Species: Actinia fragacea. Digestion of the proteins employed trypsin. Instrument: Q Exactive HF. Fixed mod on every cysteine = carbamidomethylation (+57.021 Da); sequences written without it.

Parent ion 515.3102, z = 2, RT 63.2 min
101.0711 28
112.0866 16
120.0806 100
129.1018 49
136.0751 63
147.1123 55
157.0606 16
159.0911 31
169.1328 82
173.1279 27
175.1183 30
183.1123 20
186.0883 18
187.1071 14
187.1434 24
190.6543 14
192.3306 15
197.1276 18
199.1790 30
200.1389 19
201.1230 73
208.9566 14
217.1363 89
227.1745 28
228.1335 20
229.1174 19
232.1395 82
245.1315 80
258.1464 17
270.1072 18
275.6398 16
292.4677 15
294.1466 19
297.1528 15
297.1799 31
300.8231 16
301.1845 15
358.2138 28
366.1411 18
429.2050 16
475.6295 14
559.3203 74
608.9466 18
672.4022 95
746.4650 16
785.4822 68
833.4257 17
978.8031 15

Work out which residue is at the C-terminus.
Arginine [R].

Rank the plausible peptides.
LMILLVDGR (95%)

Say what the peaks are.
112.0866 (immonium R-NH3); 175.1183 (y1); 217.1363 (a2); 232.1395 (y2); 245.1315 (b2); 358.2138 (b3); 429.2050 (y4-NH3); 559.3203 (y5); 672.4022 (y6); 785.4822 (y7)

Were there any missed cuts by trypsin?
There are none.

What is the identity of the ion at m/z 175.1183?
The m/z 175.1183 peak is y1, meaning the last residue (R), charge 1+.